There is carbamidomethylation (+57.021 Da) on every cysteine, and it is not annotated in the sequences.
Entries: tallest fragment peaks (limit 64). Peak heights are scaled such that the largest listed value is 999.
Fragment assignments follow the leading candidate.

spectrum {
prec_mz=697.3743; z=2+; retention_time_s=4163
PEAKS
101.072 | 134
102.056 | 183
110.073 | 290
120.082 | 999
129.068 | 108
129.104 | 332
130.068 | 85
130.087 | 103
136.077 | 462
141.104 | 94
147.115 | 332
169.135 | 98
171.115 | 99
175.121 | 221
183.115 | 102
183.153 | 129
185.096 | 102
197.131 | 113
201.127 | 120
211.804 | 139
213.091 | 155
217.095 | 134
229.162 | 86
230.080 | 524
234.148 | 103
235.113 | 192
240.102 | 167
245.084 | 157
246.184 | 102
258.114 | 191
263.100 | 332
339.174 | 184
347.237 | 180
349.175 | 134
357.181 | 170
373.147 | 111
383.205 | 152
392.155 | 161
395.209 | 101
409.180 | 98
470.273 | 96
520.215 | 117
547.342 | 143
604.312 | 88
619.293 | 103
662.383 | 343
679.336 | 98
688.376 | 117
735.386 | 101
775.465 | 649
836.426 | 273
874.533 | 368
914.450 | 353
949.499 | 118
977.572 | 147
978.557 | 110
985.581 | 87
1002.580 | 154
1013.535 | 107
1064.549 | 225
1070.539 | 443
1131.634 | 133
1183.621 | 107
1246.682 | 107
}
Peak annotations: 147.115 -> y1 | 246.184 -> y2 | 347.237 -> y3 | 547.342 -> y5 | 662.383 -> y6 | 775.465 -> y7 | 874.533 -> y8 | 1002.580 -> y9 | 1131.634 -> y10 | 1246.682 -> y11 | 263.100 -> b2 | 392.155 -> b3 | 520.215 -> b4 | 129.104 -> y1-18 | 130.087 -> y1-17 | 985.581 -> y9-17 | 235.113 -> a2 | 688.376 -> prec-18^2 | 357.181 -> int(EQV) | 101.072 -> imm(Q) | 102.056 -> imm(E) | 120.082 -> imm(F)
Ranking:
1. FDEQVIDSLTVK: almost certain
Modified residues: none
Elemental formula: C62H100N14O22
Calculated mass: 1392.7137 Da
Precursor error: +14.6 ppm
Bond coverage: 10 of 11
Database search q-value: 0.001
Protein match: Dolichyl-diphosphooligosaccharide--protein glycosyltransferase subunit 1 (RPN1, P04843)
Position in protein: 360-371

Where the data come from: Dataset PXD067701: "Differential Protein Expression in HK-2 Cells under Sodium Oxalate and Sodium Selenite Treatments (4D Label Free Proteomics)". Source species: Homo sapiens. Experimental condition: strain: HK-2; material: cells; treatment: sodium oxalate. The digesting enzyme was trypsin. Note that the data were acquired on Q Exactive with HCD fragmentation.